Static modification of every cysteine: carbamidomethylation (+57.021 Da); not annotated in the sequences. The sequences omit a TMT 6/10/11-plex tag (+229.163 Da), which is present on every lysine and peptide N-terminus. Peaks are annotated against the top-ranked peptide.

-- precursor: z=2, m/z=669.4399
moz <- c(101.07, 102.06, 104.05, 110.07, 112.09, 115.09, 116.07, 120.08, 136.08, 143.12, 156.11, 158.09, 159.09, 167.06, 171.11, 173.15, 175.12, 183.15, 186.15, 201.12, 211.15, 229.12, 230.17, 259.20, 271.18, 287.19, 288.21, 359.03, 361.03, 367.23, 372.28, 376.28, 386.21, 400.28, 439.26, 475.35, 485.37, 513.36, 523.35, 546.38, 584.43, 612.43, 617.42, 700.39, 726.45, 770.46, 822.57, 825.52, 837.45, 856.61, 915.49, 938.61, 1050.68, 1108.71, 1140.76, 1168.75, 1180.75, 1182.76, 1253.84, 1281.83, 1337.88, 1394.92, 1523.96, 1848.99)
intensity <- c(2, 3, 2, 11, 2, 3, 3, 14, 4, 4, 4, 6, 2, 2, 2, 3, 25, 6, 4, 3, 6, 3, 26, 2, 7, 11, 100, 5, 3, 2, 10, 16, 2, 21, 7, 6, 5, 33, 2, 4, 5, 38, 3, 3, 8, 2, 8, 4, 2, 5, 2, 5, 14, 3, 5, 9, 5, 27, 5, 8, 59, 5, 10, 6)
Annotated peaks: imm. R-NH3 (112.09), y1-NH3 (158.09), y1 (175.12), int(PI-CO) (183.15), int(ID-CO) (201.12), int(PI) (211.15), int(ID) (229.12), tag ion (230.17), a1 (259.20), y2-NH3 (271.18), b1 (287.19), y2 (288.21), a2 (372.28), y3-NH3 (386.21), b2 (400.28), int(PIID) (439.26), a3 (485.37), b3 (513.36), a4 (584.43), b4 (612.43), y6 (726.45), b6 (822.57), y7 (825.52), y8 (938.61), b8 (1050.68), parent (1337.88)
Best candidate: GIIVPIIDLR [high, 99%]
Modifications: only the fixed ones
Monoisotopic mass: 1336.8645 Da
Error: +0.5 ppm
Intensity explained: 68%
Cleavages seen: 7 of 9
Protein's organism: Cupriavidus necator
Stretches of unproven order: P5-I6, I7-D8

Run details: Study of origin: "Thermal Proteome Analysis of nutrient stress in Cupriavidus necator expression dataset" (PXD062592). Species sampled: Cupriavidus necator H16. Experimental condition: strain: H16; material: cells. Enzyme: trypsin. Run on Q Exactive. Peaks come from MaxQuant's processed lists, in which most multiply charged fragments are given as 1+.